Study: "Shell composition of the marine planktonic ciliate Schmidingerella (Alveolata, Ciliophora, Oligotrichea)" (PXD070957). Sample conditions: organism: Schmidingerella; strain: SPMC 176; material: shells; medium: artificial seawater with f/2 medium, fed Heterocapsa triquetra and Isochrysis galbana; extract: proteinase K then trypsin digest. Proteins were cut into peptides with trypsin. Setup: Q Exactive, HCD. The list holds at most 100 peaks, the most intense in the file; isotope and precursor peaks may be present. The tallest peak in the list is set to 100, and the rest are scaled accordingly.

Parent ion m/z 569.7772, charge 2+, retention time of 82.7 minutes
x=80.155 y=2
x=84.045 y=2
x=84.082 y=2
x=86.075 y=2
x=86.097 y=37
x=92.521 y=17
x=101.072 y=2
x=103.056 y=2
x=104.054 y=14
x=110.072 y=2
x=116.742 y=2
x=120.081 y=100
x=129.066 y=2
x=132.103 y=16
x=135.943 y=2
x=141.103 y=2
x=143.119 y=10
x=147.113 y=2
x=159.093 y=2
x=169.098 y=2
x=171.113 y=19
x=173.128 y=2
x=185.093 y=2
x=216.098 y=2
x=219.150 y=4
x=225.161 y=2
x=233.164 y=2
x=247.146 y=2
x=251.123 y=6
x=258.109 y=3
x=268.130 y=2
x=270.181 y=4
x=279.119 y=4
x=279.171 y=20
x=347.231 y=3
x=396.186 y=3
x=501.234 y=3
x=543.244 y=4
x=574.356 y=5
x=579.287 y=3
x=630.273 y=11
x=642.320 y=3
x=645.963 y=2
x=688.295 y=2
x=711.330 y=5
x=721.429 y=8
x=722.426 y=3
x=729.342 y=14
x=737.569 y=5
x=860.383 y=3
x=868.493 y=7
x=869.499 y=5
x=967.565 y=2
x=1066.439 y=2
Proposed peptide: SPTSQEVMFL
Reliability: near certain, 99%
Mods: none
Chemical formula: C50H79N11O17S
Calculated monoisotopic mass: 1137.5376 Da
Error: +2.0 ppm
Explained intensity: 64%
Bond coverage: 6 of 9
Neutral mass: 1137.540 Da
Termini: one end was not made by the enzyme
Assigned peaks:
Imm-E-H2O 84.045
Imm-L/I 86.097
Imm-Q 101.072
Imm-M 104.054
Imm-F 120.081
y1 132.103
b2 185.093
internal SQ 216.098
internal MF-CO 251.123
internal QE 258.109
b3-H2O 268.130
internal MF 279.119
y2 279.171
b5 501.234
internal PTSQE 543.244
b6 630.273
b7-H2O 711.330
b7 729.342
b8 860.383